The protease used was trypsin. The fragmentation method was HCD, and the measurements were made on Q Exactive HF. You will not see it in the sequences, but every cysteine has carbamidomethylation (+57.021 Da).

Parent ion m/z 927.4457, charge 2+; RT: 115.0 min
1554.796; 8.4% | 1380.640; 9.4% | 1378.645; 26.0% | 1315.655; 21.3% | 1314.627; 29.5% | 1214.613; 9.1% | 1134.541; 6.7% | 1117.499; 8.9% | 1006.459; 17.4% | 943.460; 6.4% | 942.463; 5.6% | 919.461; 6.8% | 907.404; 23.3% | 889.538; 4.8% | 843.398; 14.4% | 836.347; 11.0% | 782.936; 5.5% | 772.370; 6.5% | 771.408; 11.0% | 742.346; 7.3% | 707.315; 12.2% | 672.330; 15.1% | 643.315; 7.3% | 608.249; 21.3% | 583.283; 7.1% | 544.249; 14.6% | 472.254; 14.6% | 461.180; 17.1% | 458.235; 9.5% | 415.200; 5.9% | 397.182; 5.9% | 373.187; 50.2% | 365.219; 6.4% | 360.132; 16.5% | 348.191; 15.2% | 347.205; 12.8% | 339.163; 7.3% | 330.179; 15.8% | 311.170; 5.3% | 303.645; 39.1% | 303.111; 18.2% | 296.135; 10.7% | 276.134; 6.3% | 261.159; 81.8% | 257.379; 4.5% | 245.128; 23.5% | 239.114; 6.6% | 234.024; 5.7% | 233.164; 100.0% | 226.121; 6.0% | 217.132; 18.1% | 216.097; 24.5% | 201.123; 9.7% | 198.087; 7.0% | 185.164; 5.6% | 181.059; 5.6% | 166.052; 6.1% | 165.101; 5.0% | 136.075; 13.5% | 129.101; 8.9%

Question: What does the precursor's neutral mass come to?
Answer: The neutral mass is 1852.877 Da, from (m/z − 1.00728) × 2.

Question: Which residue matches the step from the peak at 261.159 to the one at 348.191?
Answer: The residue matching the gap of 87.032 is serine (S), residue mass 87.032.

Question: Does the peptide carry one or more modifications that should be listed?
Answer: Yes, record oxidation on M16.

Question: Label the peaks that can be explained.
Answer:
y1 +M[Oxidation] 166.052
y2 +H 303.111
y3 +G 360.132
y4 +T 461.180
y5 +F 608.249
y6 +V 707.315
y8 +AE 907.404
y9 +V 1006.459
y12 +PFQ 1378.645
b2 +FL 261.159
b3 +S 348.191
y2-CH4SO 239.114
y3-CH4SO 296.135
y4-CH4SO 397.182
y5-CH4SO 544.249
y6-CH4SO 643.315
y8-CH4SO 843.398
y9-CH4SO 942.463
y10-NH3 1117.499
b3-H2O 330.179
b4-H2O 458.235
a2 233.164
int. SQ-H2O 198.087
int. LS 201.123
int. SQ 216.097
int. PF-CO 217.132
int. PF 245.128
int. FQ 276.134
int. QPF 373.187
int. PFQV 472.254
int. PFQVAE 672.330
y9-CH4SO isotope 943.460

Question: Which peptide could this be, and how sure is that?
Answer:
1. FLSQPFQVAEVFTGHM[Oxidation] (secure)

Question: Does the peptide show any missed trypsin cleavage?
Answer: No, none.